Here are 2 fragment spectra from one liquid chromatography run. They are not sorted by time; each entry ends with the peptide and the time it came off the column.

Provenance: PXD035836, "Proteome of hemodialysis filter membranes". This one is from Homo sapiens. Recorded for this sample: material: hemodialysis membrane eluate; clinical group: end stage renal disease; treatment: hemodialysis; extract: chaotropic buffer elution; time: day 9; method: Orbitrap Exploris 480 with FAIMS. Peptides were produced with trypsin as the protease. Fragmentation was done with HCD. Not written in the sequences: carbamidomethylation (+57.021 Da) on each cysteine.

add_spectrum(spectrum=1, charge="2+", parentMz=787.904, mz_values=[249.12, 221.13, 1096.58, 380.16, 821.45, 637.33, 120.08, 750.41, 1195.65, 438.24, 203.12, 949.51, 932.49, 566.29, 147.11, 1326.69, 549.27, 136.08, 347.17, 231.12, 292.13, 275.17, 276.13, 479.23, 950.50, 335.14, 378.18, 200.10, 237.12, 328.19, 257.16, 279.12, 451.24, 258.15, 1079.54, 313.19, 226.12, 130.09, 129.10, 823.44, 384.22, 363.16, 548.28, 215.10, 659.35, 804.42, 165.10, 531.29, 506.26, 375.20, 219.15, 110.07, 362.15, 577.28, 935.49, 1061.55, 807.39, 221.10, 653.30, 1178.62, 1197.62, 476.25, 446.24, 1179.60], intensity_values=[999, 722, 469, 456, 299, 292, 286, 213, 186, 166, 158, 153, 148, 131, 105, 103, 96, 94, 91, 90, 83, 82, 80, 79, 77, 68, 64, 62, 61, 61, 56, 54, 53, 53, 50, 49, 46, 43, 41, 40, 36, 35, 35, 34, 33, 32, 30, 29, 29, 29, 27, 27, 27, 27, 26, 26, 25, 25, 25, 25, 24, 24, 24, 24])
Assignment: TFMVFQALAQYQK (high, 99%)
Fragment ions: 147.11 y1; 275.17 y2; 438.24 y3; 566.29 y4; 637.33 y5; 750.41 y6; 821.45 y7; 949.51 y8; 1096.58 y9; 1195.65 y10; 1326.69 y11; 249.12 b2; 380.16 b3; 479.23 b4; 129.10 y1-H2O; 130.09 y1-NH3; 257.16 y2-H2O; 258.15 y2-NH3; 548.28 y4-H2O; 549.27 y4-NH3; 804.42 y7-NH3; 932.49 y8-NH3; 1178.62 y10-NH3; 362.15 b3-H2O; 807.39 b7-H2O; 221.13 a2; 451.24 a4; 200.10 internal QA; 203.12 internal MV-CO; 231.12 internal MV; 276.13 internal FQ; 279.12 internal FM; 292.13 internal QY; 313.19 internal QAL; 347.17 internal FQA; 363.16 internal AQY; 375.20 internal VFQ; 378.18 internal FMV; 384.22 internal QALA; 446.24 internal VFQA; 476.25 internal LAQY; 120.08 imm. F; 136.08 imm. Y
Retention time: 93.6 min

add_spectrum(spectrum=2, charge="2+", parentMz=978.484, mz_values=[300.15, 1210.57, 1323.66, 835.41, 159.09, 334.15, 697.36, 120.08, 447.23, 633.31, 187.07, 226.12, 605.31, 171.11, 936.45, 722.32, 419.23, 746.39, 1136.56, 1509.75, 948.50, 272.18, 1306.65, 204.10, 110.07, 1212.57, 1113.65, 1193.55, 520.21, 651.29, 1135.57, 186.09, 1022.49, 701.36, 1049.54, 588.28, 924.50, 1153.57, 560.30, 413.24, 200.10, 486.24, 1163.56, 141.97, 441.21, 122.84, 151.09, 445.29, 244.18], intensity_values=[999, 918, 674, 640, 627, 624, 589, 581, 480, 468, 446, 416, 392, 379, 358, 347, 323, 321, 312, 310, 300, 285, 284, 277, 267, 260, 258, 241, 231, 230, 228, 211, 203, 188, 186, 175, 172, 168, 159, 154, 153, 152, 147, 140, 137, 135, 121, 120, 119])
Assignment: LGEFWLGNDNIHALTAQG (high, 99%)
Fragment ions: 204.10 y2; 560.30 y6; 697.36 y7; 924.50 y9; 1153.57 y11; 1210.57 y12; 1323.66 y13; 1509.75 y14; 171.11 b2; 300.15 b3; 447.23 b4; 633.31 b5; 746.39 b6; 186.09 y2-H2O; 187.07 y2-NH3; 1022.49 y10-NH3; 1135.57 y11-H2O; 1193.55 y12-NH3; 1306.65 y13-NH3; 419.23 a4; 605.31 a5; 200.10 internal AQ; 334.15 internal FW; 110.07 imm. H; 120.08 imm. F; 159.09 imm. W
Retention time: 89.9 min